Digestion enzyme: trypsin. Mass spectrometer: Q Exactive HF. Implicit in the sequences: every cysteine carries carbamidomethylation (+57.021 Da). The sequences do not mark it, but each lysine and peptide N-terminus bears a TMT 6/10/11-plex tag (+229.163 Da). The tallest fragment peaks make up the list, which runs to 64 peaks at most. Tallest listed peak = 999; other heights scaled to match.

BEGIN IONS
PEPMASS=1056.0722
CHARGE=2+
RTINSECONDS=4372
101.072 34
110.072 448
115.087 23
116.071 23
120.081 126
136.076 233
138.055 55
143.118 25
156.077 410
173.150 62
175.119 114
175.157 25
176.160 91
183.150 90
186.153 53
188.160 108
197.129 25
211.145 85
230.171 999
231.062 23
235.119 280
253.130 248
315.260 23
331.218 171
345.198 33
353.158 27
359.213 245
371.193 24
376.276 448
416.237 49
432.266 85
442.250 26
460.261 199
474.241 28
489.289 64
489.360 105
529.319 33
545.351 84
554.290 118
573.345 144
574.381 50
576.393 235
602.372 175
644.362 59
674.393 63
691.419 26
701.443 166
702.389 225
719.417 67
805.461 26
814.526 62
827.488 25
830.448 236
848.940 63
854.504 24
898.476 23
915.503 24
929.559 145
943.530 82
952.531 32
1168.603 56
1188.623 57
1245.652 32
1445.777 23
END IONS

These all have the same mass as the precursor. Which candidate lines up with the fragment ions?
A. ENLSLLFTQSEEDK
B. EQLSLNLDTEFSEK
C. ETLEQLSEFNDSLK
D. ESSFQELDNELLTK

Option C. Totals of matched b and y ions: 2 for A, 2 for B, 13 for C and 2 for D.

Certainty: 0.99
Assigned peaks: 376.276 -> y1 | 489.360 -> y2 | 576.393 -> y3 | 691.419 -> y4 | 805.461 -> y5 | 952.531 -> y6 | 1168.603 -> y8 | 359.213 -> b1 | 460.261 -> b2 | 573.345 -> b3 | 702.389 -> b4 | 830.448 -> b5 | 943.530 -> b6 | 674.393 -> y4-17 | 442.250 -> b2-18 | 331.218 -> a1 | 432.266 -> a2 | 545.351 -> a3 | 371.193 -> int LEQ | 101.072 -> Imm-Q | 120.081 -> Imm-F | 230.171 -> whole tag